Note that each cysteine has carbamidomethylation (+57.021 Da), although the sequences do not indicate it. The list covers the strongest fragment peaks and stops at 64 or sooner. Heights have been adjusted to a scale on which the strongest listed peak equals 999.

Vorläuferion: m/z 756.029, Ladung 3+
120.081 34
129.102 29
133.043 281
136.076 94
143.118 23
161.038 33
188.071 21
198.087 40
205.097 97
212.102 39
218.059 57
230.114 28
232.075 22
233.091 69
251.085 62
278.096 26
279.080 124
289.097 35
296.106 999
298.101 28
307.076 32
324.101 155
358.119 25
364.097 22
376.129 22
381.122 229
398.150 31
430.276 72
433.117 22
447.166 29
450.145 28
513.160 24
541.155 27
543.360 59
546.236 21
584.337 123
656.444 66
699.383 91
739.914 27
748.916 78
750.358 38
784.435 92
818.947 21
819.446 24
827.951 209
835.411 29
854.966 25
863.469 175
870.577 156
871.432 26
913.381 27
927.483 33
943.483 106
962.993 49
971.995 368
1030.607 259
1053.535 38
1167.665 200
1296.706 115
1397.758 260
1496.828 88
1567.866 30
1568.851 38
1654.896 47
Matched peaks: 296.106 is a2; 971.995 is y18^2+; 133.043 is a1; 1397.758 is y12; 1030.607 is y9; 381.122 is b3; 827.951 is y15^2+; 1167.665 is y10; 863.469 is y16^2+; 870.577 is y8; 324.101 is b2; 584.337 is y10^2+; 1296.706 is y11; 943.483 is y17^2+; 136.076 is imm(Y); 784.435 is y14^2+; 699.383 is y12^2+; 1496.828 is y13; 748.916 is y13^2+; 430.276 is y4; 656.444 is y6; 543.360 is y5; 218.059 is int GC; 962.993 is y18-18^2+; 1654.896 is y15; 212.102 is int ASA-18; 1053.535 is y19^2+; 750.358 is prec-17^3+; 289.097 is int GCA; 1567.866 is y14; 230.114 is int ASA; 541.155 is b4; 739.914 is y13-18^2+; 513.160 is a4; 819.446 is y15-18^2+ isotope; 232.075 is int CA; 376.129 is int GCAS; 818.947 is y15-18^2+
Assignment: CYGCASAVTEHCITLLRALA
How sure: 0.99
Mods: only the fixed ones; Chemical formula: C95H156N28O30S3; Theoretical neutral mass: 2265.0704 Da; Share of listed intensity explained: 83%; Bond coverage: 15 of 19; Measured neutral mass: 2265.065 Da; Cleavage: one end was not made by the enzyme

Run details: Enzyme used for proteolysis: trypsin. MS2 spectra: HCD, acquired on Orbitrap Exploris 480.